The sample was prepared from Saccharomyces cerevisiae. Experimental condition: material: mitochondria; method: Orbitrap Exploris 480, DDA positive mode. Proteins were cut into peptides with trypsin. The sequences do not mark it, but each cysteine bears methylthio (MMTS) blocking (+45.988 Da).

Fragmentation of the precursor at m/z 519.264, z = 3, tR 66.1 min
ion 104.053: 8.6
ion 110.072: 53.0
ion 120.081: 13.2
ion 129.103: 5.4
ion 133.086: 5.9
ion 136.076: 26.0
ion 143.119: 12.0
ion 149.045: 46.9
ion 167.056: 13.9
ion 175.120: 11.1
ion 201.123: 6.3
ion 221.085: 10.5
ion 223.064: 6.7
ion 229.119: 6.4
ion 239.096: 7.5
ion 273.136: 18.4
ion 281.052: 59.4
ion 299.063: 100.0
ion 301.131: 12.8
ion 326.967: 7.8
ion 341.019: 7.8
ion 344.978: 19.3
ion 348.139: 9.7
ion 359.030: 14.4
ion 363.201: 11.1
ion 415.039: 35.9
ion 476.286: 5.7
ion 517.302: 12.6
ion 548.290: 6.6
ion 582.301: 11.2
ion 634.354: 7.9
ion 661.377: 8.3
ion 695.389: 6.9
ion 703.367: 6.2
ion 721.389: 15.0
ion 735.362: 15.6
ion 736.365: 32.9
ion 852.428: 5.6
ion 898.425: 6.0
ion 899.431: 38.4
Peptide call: GLYQEIMSGTISTR
Estimated confidence: 90%
Lower-ranked matches: -
Chemical formula: C66H110N18O23S; Theoretical neutral mass: 1554.7712 Da; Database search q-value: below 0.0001; Species: Saccharomyces cerevisiae; Precursor neutral mass: 1554.770 Da; Stretches of unproven order: G1-I6, G9-T10, S12-T13
Assignments: [(175.120, "y1"), (363.201, "y3"), (476.286, "y4"), (634.354, "y6"), (721.389, "y7"), (852.428, "y8"), (143.119, "a2"), (104.053, "imm M"), (136.076, "imm Y")]